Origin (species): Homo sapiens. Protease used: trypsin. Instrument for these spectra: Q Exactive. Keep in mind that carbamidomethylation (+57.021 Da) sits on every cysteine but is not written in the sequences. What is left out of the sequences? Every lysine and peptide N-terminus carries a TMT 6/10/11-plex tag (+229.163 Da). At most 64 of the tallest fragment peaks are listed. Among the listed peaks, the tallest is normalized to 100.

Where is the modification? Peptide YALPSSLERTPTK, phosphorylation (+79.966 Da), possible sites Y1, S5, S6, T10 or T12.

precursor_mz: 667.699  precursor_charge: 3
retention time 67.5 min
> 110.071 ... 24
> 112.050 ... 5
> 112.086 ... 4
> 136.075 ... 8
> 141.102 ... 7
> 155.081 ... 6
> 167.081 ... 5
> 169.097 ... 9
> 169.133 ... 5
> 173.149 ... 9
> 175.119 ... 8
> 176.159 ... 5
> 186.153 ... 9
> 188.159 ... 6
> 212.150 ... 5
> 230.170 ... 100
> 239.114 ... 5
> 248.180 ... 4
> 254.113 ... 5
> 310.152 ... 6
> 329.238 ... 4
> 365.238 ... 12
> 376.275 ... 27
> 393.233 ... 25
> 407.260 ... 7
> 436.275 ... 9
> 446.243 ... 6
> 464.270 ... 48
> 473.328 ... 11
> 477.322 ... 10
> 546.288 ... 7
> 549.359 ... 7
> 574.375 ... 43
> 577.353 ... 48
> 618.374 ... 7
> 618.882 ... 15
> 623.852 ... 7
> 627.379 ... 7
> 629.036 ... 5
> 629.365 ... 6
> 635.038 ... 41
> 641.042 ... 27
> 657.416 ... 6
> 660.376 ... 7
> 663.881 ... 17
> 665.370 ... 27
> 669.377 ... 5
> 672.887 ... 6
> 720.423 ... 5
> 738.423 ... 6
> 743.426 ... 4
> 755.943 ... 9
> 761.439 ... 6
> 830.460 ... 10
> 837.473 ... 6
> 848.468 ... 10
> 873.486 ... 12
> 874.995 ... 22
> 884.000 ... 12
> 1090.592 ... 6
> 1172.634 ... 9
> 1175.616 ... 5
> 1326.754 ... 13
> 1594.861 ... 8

Looking at y2+ at 477.322 and y3+ at 574.375, the match is with T10, not with T12. Localization to T10 is in line with b9++ at 623.852, b6+ at 848.468 and b8+ at 1090.592; localization to S6 is not. The evidence from b9++ at 623.852, b5+ at 761.439 and b6+ at 848.468 fits T10 and not S5. Site: T10. Peptide: YALPSSLERT[Phospho]PTK.

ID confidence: 0.99
Peak identities:
mz,ion
376.275,y1+
477.322,y2+
574.375,y3+
393.233,b1+
464.270,b2+
577.353,b3+
761.439,b5+
848.468,b6+
1090.592,b8+
623.852,b9++
657.416,y4-H3PO4+
407.260,y5-H3PO4++
1326.754,y10-H3PO4+
663.881,y10-H3PO4++
720.423,y11-H3PO4++
755.943,y12-H3PO4++
743.426,b5-H2O+
830.460,b6-H2O+
665.370,b10-H3PO4++
365.238,a1+
436.275,a2+
549.359,a3+
635.038,p-H3PO4+++
112.086,imm(R-NH3)
136.075,imm(Y)
230.170,tag ion